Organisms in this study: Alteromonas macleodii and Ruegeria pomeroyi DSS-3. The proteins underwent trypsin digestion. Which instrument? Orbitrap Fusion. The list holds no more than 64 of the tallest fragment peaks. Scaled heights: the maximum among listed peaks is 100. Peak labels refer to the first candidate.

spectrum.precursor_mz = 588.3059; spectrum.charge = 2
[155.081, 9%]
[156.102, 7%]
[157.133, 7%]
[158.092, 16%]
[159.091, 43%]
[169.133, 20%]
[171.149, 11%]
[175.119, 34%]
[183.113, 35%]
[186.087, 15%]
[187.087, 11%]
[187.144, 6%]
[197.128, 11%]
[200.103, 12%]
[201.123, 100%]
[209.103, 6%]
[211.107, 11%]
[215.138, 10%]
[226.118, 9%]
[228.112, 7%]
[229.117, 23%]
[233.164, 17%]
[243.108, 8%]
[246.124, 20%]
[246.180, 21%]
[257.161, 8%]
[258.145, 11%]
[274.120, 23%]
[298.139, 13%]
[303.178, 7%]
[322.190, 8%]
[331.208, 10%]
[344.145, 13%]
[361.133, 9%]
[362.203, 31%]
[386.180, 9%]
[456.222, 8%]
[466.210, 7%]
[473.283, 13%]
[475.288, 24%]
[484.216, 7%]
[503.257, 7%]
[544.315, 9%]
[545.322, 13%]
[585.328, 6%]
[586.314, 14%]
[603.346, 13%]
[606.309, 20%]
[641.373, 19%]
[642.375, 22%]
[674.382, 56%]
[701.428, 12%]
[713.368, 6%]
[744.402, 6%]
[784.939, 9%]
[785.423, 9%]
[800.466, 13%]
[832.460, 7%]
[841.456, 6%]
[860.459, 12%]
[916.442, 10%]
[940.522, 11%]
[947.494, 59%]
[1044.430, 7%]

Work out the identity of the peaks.
362.203: y3 +SQK; 475.288: y4 +L; 603.346: y5 +Q; 674.382: y6 +A; 860.459: y7 +W; 947.494: y8 +S; 229.117: b2 +EV; 257.161: y2-H2O; 258.145: y2-NH3; 586.314: y5-NH3; 211.107: b2-H2O; 298.139: b3-H2O; 484.216: b4-H2O; 201.123: a2; 200.103: internal AQ; 246.124: internal SW-CO; 274.120: internal SW; 386.180: internal WAQ; 159.091: immonium W

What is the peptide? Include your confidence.
EVSWAQLSQK
Confidence: near certain
Other possibilities: none found

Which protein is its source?
Acetoacetyl-CoA synthase (SPO1959, Q5LS11, Ruegeria pomeroyi), residues 121 to 130.

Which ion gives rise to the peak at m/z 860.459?
For m/z 860.459, the assignment is y7: the last 7 residues (WAQLSQK), charge 1+.